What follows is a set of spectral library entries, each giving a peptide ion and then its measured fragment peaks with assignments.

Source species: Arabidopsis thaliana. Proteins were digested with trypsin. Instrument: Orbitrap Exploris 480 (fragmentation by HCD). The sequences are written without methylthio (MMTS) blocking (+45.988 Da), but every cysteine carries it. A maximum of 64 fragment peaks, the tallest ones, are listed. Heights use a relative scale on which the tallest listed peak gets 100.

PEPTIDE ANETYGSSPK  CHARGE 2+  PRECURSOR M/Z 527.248
638.316: 100 y6; 739.364: 85 y7; 186.088: 77 b2; 475.252: 71 y5;
244.166: 66 y2; 868.400: 52 y8; 169.061: 47 b2-NH3; 141.066: 36;
331.199: 26 y3; 227.296: 25; 136.076: 22 Imm-Y; 850.395: 18 y8-H2O;
353.146: 17; 298.104: 17 b3-NH3; 129.103: 15 y1-H2O; 315.131: 15 b3;
147.113: 14 y1; 226.156: 13 y2-H2O; 381.140: 13; 158.093: 13 a2;
955.497: 13; 244.094: 12 internal NE; 185.093: 12 internal SP; 157.098: 9 internal SP-CO;
418.232: 9 y4; 500.723: 9; 371.157: 8; 522.316: 8;
399.153: 8 b4-NH3; 216.099: 8 internal NE-CO; 620.307: 7 y6-H2O; 175.120: 7;
767.419: 7; 226.083: 7 internal NE-H2O; 721.355: 7 y7-H2O; 509.729: 7;
203.103: 6 internal ET-CO; 680.387: 6; 473.717: 6; 213.088: 6 internal ET-H2O;
982.454: 6 y9; 739.280: 5; 878.389: 5; 433.173: 5;
832.384: 5; 499.266: 5; 167.082: 4 internal SP-H2O; 475.209: 4;
993.425: 4; 130.087: 4 y1-NH3; 398.169: 4 b4-H2O; 270.110: 4;
457.243: 4 y5-H2O; 244.182: 4; 327.131: 4 internal NET-H2O; 300.120: 4;
474.704: 4; 199.072: 4; 152.035: 3; 345.143: 3 internal NET;
975.410: 3; 416.178: 3 b4; 231.098: 3 internal ET; 268.131: 3
Estimated probability: 99%